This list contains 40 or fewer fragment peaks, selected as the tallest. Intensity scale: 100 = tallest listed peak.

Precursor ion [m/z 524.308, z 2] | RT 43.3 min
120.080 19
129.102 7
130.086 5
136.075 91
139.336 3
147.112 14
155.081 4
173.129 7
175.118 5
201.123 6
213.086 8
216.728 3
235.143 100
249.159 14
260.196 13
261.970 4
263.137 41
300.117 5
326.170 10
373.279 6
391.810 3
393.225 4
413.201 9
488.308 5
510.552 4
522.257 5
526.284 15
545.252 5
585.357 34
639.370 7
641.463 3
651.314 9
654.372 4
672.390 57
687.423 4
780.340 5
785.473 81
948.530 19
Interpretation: VYISPDILK
Confidence: very high
Close rivals: none
Elemental formula: C50H82N10O14
Monoisotopic mass: 1046.6012 Da
Intensity explained: 82%
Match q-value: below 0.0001
Taxon: Caenorhabditis elegans
Residues whose order the peaks leave open: none
Ion assignments:
120.080 19 n/a
129.102 7 y1-H2O
130.086 5 y1-NH3
136.075 91 immonium Y
139.336 3 n/a
147.112 14 y1
155.081 4 n/a
173.129 7 int. IS-CO
175.118 5 n/a
201.123 6 int. IS
213.086 8 int. PD
216.728 3 n/a
235.143 100 a2
249.159 14 n/a
260.196 13 y2
261.970 4 n/a
263.137 41 b2
300.117 5 int. SPD
326.170 10 int. PDI
373.279 6 y3
391.810 3 n/a
393.225 4 n/a
413.201 9 int. ISPD
488.308 5 y4
510.552 4 n/a
522.257 5 n/a
526.284 15 n/a
545.252 5 n/a
585.357 34 y5
639.370 7 n/a
641.463 3 n/a
651.314 9 n/a
654.372 4 y6-H2O
672.390 57 y6
687.423 4 n/a
780.340 5 n/a
785.473 81 y7
948.530 19 y8

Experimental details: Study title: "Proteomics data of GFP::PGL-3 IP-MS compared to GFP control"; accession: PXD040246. The origin of the sample is Caenorhabditis elegans. Conditions of this sample: material: embryos; treatment: heat stress (26 °C); extract: GFP-Trap immunoprecipitation. The digestion used trypsin. The instrument in this experiment was Orbitrap Exploris 480; ions were fragmented by HCD.